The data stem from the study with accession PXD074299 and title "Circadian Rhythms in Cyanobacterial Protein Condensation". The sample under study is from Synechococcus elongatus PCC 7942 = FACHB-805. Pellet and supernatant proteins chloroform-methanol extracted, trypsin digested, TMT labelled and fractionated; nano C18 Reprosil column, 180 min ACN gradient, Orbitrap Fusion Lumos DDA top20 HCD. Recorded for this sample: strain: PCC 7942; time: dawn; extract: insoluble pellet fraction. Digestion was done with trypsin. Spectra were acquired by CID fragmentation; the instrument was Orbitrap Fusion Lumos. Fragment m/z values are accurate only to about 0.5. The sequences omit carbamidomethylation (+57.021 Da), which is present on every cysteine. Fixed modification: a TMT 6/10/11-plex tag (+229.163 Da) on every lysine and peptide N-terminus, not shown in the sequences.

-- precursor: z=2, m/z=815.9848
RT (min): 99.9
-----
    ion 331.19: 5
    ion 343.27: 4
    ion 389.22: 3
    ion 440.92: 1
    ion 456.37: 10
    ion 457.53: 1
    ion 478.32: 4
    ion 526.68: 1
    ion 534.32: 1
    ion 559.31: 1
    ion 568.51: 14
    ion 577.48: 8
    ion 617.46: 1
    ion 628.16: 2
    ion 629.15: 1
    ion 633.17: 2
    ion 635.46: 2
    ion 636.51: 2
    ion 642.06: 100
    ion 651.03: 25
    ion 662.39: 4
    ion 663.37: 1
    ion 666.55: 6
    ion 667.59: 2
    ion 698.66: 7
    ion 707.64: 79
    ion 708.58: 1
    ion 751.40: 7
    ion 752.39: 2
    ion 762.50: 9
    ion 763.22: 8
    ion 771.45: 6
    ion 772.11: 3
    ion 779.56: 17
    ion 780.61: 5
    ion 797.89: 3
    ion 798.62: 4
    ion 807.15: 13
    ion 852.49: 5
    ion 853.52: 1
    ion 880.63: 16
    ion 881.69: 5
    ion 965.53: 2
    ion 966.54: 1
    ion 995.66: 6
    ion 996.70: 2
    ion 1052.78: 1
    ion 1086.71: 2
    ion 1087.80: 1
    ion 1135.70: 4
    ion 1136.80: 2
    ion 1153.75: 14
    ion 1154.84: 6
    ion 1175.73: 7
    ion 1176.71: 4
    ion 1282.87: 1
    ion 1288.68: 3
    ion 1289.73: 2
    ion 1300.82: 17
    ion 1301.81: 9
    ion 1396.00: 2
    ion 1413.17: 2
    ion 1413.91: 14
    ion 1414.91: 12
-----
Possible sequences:
- ILPLLTDGTFLQA (high, 99%)
Mods: only the fixed ones
Formula: C74[13C]4H128N15[15N]O21
Theoretical neutral mass: 1629.9544 Da
Explained intensity: 41%
Backbone bonds with an ion: 9 of 12
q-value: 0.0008
Protein: Glucokinase (glk, Q31RR6)
Protein positions: 293-305
Organism: Synechococcus elongatus
Observed mass: 1629.955 Da
Cleavage: one end was not made by the enzyme
Fragment assignments: 779.56 [b5], 1300.82 [b10], 880.63 [b6], 1413.91 [b11], 1153.75 [b9], 807.15 [precursor-H2O++], 1414.91 [b11 M+1], 456.37 [b2], 1301.81 [b10 M+1], 751.40 [y7], 1175.73 [y11], 666.55 [b4], 1154.84 [b9 M+1], 995.66 [b7], 852.49 [y8], 881.69 [b6 M+1], 780.61 [b5 M+1], 331.19 [y3], 343.27 [b1], 1176.71 [y11 M+1], 478.32 [y4], 1135.70 [b9-H2O], 1288.68 [y12], 636.51 [y6], 1289.73 [y12 M+1], 965.53 [y9], 1136.80 [b9-H2O M+1], 996.70 [b7 M+1], 667.59 [b4 M+1], 752.39 [y7 M+1], 457.53 [b2 M+1], 966.54 [y9 M+1], 853.52 [y8 M+1]